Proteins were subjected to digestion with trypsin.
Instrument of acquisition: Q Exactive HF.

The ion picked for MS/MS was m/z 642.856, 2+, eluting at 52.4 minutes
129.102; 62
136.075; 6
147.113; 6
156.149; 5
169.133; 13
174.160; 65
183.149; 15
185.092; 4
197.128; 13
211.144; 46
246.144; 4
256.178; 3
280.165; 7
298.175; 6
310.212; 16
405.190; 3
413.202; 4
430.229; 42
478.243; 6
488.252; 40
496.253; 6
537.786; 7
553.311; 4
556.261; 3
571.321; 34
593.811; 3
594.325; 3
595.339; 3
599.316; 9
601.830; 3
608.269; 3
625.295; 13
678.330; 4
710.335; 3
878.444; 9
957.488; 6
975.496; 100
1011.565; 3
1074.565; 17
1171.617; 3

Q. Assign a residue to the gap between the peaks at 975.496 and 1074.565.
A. Gap: 99.069 | Match: valine (V) | Residue mass: 99.068

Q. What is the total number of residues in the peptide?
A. 12 amino acid residues.

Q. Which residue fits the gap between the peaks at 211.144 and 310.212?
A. For a gap of 99.068, the match is valine (V), with residue mass 99.068.

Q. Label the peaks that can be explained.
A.
129.102: y1-H2O
147.113: y1
169.133: int(PV-CO)
183.149: a2
185.092: int(PS)
197.128: int(PV)
211.144: b2
280.165: int(PSL-H2O)
298.175: int(PSL)
310.212: b3
488.252: y9^2+
537.786: y10^2+
556.261: int(PSLEE)
678.330: y6
878.444: y8
957.488: y9-H2O
975.496: y9
1074.565: y10
1171.617: y11

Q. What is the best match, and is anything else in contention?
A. LPVPSLEETATK (confident)